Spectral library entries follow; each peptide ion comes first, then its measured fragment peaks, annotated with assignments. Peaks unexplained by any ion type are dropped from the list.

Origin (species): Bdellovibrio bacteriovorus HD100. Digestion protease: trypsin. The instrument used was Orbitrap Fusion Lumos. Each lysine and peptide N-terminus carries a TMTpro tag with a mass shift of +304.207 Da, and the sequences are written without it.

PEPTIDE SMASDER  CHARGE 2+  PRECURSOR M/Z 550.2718
175.12 221 (y1); 304.16 1000 (y2); 305.21 29 (whole tag); 392.25 69 (b1); 402.16 23 (y3-17)
419.19 22 (y3); 523.29 58 (b2); 541.26 34 (precursor-18^2); 594.32 65 (b3); 681.36 38 (b4)
796.38 356 (b5)
Reliability: almost certain, 98%

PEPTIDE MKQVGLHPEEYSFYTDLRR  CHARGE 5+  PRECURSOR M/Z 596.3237
110.07 411 (imm(H)); 175.12 172 (y1); 222.66 405 (y3^2); 227.10 118 (PE internal); 305.21 124 (whole tag)
356.14 108 (PEE internal); 434.78 96 (b2^2); 444.30 121 (y3); 498.81 240 (b3^2); 525.92 281 (y12^3)
576.86 626 (b5^2); 610.81 160 (y9^2); 633.40 585 (b6^2); 641.02 131 (b11^3); 675.33 323 (y10^2)
701.93 155 (b7^2); 739.85 280 (y11^2); 788.37 1000 (y12^2); 856.90 132 (y13^2); 941.96 104 (y15^2)
942.46 145 (y15^2 iso1); 1040.52 47 (y8-17)
Reliability: almost certain, 99%

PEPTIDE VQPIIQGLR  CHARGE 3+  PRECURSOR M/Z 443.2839
175.12 80 (y1); 183.15 214 (PI-28 internal); 211.14 64 (PI internal); 299.17 47 (IQG internal); 305.21 137 (whole tag)
328.20 41 (y3-17); 345.22 133 (y3); 376.29 131 (a1); 398.75 20 (y7^2); 404.28 772 (b1)
455.27 45 (y4-18); 456.26 101 (y4-17); 473.28 333 (y4); 504.35 62 (a2); 515.31 74 (b2-17)
532.34 1000 (b2); 569.34 31 (y5-17); 586.37 821 (y5); 629.39 20 (b3); 699.45 138 (y6)
714.48 26 (a4); 725.45 40 (b4-17); 742.48 63 (b4); 779.47 17 (y7-17); 796.50 324 (y7)
Reliability: almost certain, 99%

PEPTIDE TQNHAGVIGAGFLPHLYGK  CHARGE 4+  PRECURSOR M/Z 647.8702
110.07 433 (imm(H)); 120.08 142 (imm(F)); 207.12 151 (PH-28 internal); 235.12 354 (PH internal); 251.15 44 (HL internal)
305.21 55 (whole tag); 348.20 114 (LPH internal); 384.70 135 (b4-17^2); 393.21 719 (b4^2); 428.73 402 (b5^2)
448.73 129 (b6-17^2); 451.32 104 (y1); 457.24 1000 (b6^2); 461.28 89 (y5^2); 506.78 591 (b7^2)
508.34 480 (y2); 509.80 286 (y6^2); 534.32 149 (b2); 563.32 229 (b8^2); 591.83 219 (b9^2)
602.33 80 (b15^3); 627.35 174 (b10^2); 655.86 665 (b11^2); 671.40 858 (y3); 729.39 419 (b12^2)
732.42 110 (y11^2); 732.92 126 (y11^2 iso1); 784.49 453 (y4); 785.94 202 (b13^2); 856.46 26 (b5)
867.01 74 (y14^2); 902.53 41 (y15^2); 913.48 19 (b6); 921.54 161 (y5); 1012.55 26 (b7)
1018.60 359 (y6)
Reliability: almost certain, 99%